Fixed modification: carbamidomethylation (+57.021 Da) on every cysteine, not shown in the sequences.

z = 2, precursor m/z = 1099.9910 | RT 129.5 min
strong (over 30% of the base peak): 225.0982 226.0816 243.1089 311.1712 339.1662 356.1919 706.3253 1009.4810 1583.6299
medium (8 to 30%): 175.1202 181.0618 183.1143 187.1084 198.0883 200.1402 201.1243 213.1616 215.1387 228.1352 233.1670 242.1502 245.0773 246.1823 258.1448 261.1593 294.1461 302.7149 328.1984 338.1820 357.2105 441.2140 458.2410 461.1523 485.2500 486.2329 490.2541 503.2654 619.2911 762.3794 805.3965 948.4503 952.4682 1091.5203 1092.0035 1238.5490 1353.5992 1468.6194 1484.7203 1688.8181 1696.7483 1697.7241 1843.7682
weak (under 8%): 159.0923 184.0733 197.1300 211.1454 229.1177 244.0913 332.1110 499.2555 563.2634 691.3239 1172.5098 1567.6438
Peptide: QNIFLDDDNDGFVSEDEVK
How sure: 0.99
Mods: none
Intensity explained: 71%
Bonds covered: 14 of 18
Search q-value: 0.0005
Precursor neutral mass: 2197.967 Da
Assigned peaks: internal VS 187.11, internal NI-CO 200.14, internal LD-CO 201.12, b2-H2O 225.10, b2-NH3 226.08, internal NI 228.14, internal LD 229.12, internal IF-CO 233.17, b2 243.11, internal ED 245.08, y2 246.18, internal IF 261.16, a3 328.20, internal SED 332.11, b3-H2O 338.18, b3-NH3 339.17, b3 356.19, y3-H2O 357.21, internal SEDE 461.15, b4-H2O 485.25, b4-NH3 486.23, y4 490.25, b4 503.27, y5 619.29, y6 706.33, y7 805.40, y8 952.47, y9 1009.48, y11 1238.55, y12 1353.60, y13 1468.62, y14 1583.63, y15 1696.75, y16 1843.77

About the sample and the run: The study's record names Caenorhabditis elegans and Homo sapiens. Enzyme used for proteolysis: trypsin. Setup: Q Exactive HF, HCD.